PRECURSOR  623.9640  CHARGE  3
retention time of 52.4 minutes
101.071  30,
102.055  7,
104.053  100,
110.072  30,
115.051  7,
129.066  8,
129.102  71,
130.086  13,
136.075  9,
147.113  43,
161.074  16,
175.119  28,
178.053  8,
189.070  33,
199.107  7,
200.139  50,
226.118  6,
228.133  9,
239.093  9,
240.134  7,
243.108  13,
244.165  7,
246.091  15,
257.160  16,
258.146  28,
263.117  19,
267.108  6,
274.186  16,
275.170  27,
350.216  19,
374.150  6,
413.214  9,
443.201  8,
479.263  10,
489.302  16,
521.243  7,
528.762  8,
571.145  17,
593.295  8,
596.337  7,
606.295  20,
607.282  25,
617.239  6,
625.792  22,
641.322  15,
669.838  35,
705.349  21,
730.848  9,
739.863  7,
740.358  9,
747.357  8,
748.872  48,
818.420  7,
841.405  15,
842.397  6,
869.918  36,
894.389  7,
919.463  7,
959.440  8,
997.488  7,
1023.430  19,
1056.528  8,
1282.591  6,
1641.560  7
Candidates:
- MGGQSAGPQHTEAETIQK, probability 0.99
Modified residues: none | Precursor error: +0.8 ppm | Intensity explained: 63% | Source protein: General vesicular transport factor p115 (USO1, O60763) | Protein positions: 8-25 | Residues the ladder does not order: P8-Q9, E12-E14, T15-I16
Fragment assignments: 147.113 is y1 +K | 275.170 is y2 +Q | 489.302 is y4 +TI | 818.420 is y7 +EAE | 919.463 is y8 +T | 1056.528 is y9 +H | 528.762 is y9++ | 641.322 is y11++ +PQ | 669.838 is y12++ +G | 705.349 is y13++ +A | 748.872 is y14++ +S | 841.405 is y16++ +GQ | 869.918 is y17++ +G | 189.070 is b2 +MG | 246.091 is b3 +G | 374.150 is b4 +Q | 129.102 is y1-H2O | 130.086 is y1-NH3 | 257.160 is y2-H2O | 258.146 is y2-NH3 | 739.863 is y14-H2O++ | 740.358 is y14-NH3++ | 161.074 is a2 | 115.051 is GG internal | 129.066 is AG internal | 226.118 is PQ internal | 243.108 is GGQ internal | 101.071 is imm(Q) | 102.055 is imm(E) | 104.053 is imm(M) | 110.072 is imm(H)

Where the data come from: Sample origin: Homo sapiens. Conditions of this sample: strain: primary erythroid progenitor (CFU-E) cells; material: whole cell lysate; clinical group: healthy donor; treatment: unstimulated, growth factor deprived; method: label-free LC-MS/MS, Q Exactive. MS/MS fragmentation: HCD.